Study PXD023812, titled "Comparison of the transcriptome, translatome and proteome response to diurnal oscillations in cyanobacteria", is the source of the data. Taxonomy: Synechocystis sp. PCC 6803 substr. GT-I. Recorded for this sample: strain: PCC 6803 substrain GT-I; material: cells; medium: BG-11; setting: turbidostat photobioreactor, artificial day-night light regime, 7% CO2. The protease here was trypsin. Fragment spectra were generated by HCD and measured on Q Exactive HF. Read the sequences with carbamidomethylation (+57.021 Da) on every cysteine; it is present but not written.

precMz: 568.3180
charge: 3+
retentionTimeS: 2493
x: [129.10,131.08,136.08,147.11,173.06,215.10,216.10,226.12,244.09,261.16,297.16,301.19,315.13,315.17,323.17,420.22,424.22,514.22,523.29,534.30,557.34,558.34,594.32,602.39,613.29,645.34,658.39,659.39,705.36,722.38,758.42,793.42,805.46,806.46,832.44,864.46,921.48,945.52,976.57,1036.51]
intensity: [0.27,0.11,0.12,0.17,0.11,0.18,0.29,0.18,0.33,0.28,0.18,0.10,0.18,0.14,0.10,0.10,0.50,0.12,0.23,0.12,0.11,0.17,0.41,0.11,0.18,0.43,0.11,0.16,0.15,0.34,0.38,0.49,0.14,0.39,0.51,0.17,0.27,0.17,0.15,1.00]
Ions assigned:
  129.10 y(1)-H2O
  147.11 y(1)
  323.17 b(6) 2+
  420.22 b(4)
  602.39 y(6)
  645.34 b(6)
  758.42 b(7)
  832.44 y(8)
  945.52 y(9)
Sequences that fit: {"KFGSPQIIN[Deamidated]DGITIAK": "85%"}
Modifications: deamidation on N9 | Elemental formula: C77H127N19O24 | Bonds covered: 6 of 15 | Protein: Chaperonin GroEL 1 (groEL1, Q05972) | Protein's organism: Synechocystis sp. | Order taken from the database: K1-S4, P5-Q6, N9-D10, G11-A15